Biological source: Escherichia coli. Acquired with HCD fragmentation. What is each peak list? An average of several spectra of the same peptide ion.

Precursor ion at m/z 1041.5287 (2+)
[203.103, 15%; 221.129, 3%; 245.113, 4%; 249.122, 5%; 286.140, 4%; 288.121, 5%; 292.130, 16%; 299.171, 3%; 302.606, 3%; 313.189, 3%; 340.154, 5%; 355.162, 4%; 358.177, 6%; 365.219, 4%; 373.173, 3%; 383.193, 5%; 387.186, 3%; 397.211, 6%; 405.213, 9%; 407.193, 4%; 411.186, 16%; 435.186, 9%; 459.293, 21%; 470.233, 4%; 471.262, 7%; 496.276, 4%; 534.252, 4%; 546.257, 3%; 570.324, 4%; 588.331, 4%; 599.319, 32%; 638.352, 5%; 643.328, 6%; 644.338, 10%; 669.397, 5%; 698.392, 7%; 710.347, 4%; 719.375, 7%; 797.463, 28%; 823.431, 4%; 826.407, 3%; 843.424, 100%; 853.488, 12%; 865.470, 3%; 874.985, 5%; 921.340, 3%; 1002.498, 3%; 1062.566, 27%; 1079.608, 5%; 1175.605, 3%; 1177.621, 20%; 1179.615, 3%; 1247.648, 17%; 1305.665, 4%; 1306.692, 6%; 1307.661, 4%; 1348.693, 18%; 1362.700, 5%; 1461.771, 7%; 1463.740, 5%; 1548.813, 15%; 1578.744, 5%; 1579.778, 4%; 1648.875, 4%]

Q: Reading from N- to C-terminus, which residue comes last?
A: Residue: lysine (K).

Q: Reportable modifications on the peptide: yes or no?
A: No.

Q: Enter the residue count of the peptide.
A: Residues: 20.

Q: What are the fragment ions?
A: 397.211 [y3 +SYK], 710.347 [y6 +AQN], 823.431 [y7 +L], 1177.621 [y11], 1305.665 [y13 +GA], 1362.700 [y14 +G], 1463.740 [y15 +T], 292.130 [b2 +YQ], 405.213 [b3 +L], 1002.498 [b10], 1062.566 [y10-H2O], 644.338 [y13-H2O^2], 313.189 [LAQ internal], 373.173 [VDTG internal]

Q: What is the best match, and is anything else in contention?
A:
- YQLVDTGGAPGTVLAQNSYK (0.99)

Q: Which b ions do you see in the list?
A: b2, b3 and b10.